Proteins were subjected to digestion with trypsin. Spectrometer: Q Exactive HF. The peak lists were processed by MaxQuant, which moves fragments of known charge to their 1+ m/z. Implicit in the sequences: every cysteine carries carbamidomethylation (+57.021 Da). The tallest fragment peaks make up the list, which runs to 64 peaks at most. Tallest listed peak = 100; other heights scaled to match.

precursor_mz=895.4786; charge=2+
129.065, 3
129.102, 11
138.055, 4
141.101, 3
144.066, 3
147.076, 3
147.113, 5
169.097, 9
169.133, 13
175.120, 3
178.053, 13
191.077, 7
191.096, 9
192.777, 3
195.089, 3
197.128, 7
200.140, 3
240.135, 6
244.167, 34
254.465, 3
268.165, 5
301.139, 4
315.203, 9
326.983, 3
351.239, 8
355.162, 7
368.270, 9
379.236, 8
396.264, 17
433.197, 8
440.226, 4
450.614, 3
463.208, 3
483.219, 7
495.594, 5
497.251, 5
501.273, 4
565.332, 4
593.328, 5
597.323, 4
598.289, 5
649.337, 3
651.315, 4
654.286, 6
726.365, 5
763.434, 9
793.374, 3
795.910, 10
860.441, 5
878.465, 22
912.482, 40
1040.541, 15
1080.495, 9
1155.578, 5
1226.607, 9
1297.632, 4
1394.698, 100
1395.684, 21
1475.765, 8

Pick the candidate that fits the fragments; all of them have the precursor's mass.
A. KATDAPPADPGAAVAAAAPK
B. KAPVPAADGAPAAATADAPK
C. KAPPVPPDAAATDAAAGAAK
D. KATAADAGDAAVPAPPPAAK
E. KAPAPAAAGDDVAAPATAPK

KAPVPAADGAPAAATADAPK, listed as B. The b and y ion matches total 6 for A, 15 for B, 4 for C, 3 for D and 6 for E.

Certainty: confident
Labelled peaks:
m/z 129.065: int GA
m/z 129.102: y1-H2O
m/z 141.101: int AP-CO
m/z 147.113: y1
m/z 169.097: int AP
m/z 169.133: int PV-CO
m/z 197.128: int PV
m/z 200.140: b2
m/z 240.135: int PAA
m/z 244.167: y2
m/z 268.165: int APV
m/z 315.203: y3
m/z 355.162: int PAAD
m/z 368.270: a4
m/z 379.236: b4-NH3
m/z 396.264: b4
m/z 483.219: int PAADGA
m/z 501.273: y5
m/z 795.910: y18 2+
m/z 878.465: b10
m/z 912.482: y10
m/z 1040.541: y12
m/z 1155.578: y13
m/z 1226.607: y14
m/z 1297.632: y15
m/z 1394.698: y16
m/z 1475.765: b17